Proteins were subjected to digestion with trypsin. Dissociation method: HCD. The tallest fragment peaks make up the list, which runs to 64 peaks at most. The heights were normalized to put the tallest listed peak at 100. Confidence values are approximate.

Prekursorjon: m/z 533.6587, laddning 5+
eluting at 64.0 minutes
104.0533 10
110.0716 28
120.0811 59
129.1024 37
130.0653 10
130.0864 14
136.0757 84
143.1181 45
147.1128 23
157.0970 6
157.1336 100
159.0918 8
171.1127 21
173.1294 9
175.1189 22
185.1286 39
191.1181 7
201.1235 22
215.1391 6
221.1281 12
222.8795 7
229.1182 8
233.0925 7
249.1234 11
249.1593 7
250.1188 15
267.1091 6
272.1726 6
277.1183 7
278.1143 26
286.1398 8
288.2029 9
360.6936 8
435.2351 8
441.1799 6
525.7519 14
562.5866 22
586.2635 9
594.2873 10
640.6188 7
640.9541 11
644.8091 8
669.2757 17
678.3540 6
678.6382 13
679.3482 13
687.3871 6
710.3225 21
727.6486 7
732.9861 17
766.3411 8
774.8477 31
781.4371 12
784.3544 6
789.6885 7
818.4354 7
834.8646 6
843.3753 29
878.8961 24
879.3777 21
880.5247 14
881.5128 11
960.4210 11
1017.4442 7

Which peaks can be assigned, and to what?
175.1189 [y1], 272.1726 [y2], 435.2351 [y3], 360.6936 [y5++], 525.7519 [y9++], 594.2873 [y10++], 644.8091 [y11++], 710.3225 [y12++], 774.8477 [y13++], 843.3753 [y14++], 562.5866 [y14+++], 878.8961 [y15++], 586.2635 [y15+++], 960.4210 [y16++], 640.6188 [y16+++], 1017.4442 [y17++], 678.6382 [y17+++], 732.9861 [y18+++], 789.6885 [y20+++], 185.1286 [b2], 766.3411 [y13-NH3++], 834.8646 [y14-NH3++], 157.1336 [a2], 143.1181 [int. IG-CO], 171.1127 [int. IG], 250.1188 [int. YN-CO], 267.1091 [int. HE], 278.1143 [int. YN], 441.1799 [int. YNY], 104.0533 [immonium M], 110.0716 [immonium H], 136.0757 [immonium Y], 640.9541 [y16+++ iso1]

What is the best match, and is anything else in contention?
{"AIIGLYNYAHEMTHGASDREYPR": "99%"}